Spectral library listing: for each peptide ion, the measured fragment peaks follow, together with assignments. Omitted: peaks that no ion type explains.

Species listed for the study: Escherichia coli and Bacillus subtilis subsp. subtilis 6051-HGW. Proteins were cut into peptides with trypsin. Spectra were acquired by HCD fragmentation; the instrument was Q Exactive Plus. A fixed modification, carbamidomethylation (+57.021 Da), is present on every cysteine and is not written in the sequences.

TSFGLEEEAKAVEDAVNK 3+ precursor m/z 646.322
BEGIN PEAKS
[143.1171,6] internal-GL-CO
[147.1122,18] y1
[161.0920,87] a2
[171.0756,6] b2-H2O
[171.1128,14] internal-GL
[189.0872,39] b2
[205.0975,15] internal-FG
[214.1185,6] internal-VN
[241.0838,5] internal-EE-H2O
[244.1297,14] y2-NH3
[259.0928,6] internal-EE
[261.1554,57] y2
[318.1447,22] b3-H2O
[360.2249,15] y3
[431.2611,37] y4
[546.2880,15] y5
[651.8337,15] y12(2+)
[675.3297,30] y6
[716.3536,30] y13(2+)
[772.8948,30] y14(2+)
[792.3987,7] y15-H2O(2+)
[801.4017,100] y15(2+)
[828.4110,6] y8-NH3
[845.4374,33] y8
[874.9416,70] y16(2+)
[918.4563,17] y17(2+)
[973.5293,17] y9
[1044.5668,21] y10
[1173.6188,5] y11
[1302.6526,14] y12
END PEAKS
Assignment confidence: almost certain

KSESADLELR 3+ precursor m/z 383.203
BEGIN PEAKS
[84.0448,24] Imm-E-H2O
[84.0814,43] Imm-K-NH3
[86.0970,100] Imm-L/I
[88.0398,25] Imm-D
[102.0555,7] Imm-E
[158.0923,5] y1-NH3
[175.1189,31] y1
[200.1210,5] y3-H2O(2+)
[271.1758,8] y2-NH3
[288.2028,88] y2
[399.2352,11] y3-H2O
[414.1966,11] b4-H2O
[417.2447,66] y3
[503.2471,22] b5
[530.3295,30] y4
[618.2741,50] b6
END PEAKS
Assignment confidence: almost certain

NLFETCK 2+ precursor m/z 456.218
BEGIN PEAKS
[84.0449,5] Imm-E-H2O
[84.0814,7] Imm-K-NH3
[86.0970,47] Imm-L/I
[120.0809,27] Imm-F
[129.1021,9] y1-H2O
[147.1132,9] y1
[200.1395,100] a2
[228.1344,8] b2
[277.1174,6] internal-FE
[307.1449,24] y2
[408.1922,26] y3
[519.2234,6] y4-H2O
[537.2306,8] y4
[684.2994,29] y5
END PEAKS
Assignment confidence: almost certain

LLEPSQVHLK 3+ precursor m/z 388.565
BEGIN PEAKS
[84.0451,5] Imm-E-H2O
[84.0815,10] Imm-K-NH3
[86.0972,100] Imm-L/I
[102.0556,3] Imm-E
[110.0718,9] Imm-H
[129.1030,11] y1-H2O
[130.0867,4] y1-NH3
[147.1134,11] y1
[199.1809,38] a2
[215.1391,10] internal-LE-CO
[216.0981,3] internal-SQ
[227.1754,10] b2
[243.1350,3] internal-LE
[251.1507,4] internal-HL
[260.1975,5] y2
[313.1511,3] internal-PSQ
[397.2565,13] y3
[404.7363,17] y7(2+)
[460.2543,3] y8-H2O(2+)
[496.3239,9] y4
[624.3820,3] y5
[711.4154,11] y6
[808.4673,7] y7
END PEAKS
Assignment confidence: almost certain

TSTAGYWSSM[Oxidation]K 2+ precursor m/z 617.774
BEGIN PEAKS
[161.0922,72] a2
[189.0867,64] b2
[468.2135,100] y4
[654.2833,88] y5
[874.3784,93] y7
[945.4108,77] y8
END PEAKS
Assignment confidence: almost certain